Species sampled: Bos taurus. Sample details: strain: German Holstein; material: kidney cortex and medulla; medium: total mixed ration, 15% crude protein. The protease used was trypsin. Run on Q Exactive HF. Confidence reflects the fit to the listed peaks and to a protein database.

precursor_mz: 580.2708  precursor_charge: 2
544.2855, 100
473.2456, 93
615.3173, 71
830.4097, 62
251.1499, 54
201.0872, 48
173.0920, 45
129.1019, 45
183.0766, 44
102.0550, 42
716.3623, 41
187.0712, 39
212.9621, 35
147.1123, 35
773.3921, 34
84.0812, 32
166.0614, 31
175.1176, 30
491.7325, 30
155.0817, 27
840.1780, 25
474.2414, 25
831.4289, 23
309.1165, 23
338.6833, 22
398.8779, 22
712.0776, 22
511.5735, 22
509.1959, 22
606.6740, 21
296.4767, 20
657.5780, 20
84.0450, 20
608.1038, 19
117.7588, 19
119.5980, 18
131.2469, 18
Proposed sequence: EAEGGTAAGGPSR (very strong)
Modified residues: none
Theoretical neutral mass: 1158.5265 Da
Mass error: +0.4 ppm
Intensity explained: 54%
Species: Bos taurus
Precursor neutral mass: 1158.527 Da
Residues the ladder does not order: E1-A2, G9-S12
What each peak is: 175.1176 (y1+ +R), 473.2456 (y5+), 544.2855 (y6+ +A), 615.3173 (y7+ +A), 716.3623 (y8+ +T), 773.3921 (y9+ +G), 830.4097 (y10+ +G), 201.0872 (b2+ +EA), 183.0766 (b2-H2O+), 102.0550 (a1+), 173.0920 (a2+), 155.0817 (internal GP), 187.0712 (internal EG), 84.0450 (Imm-E-H2O)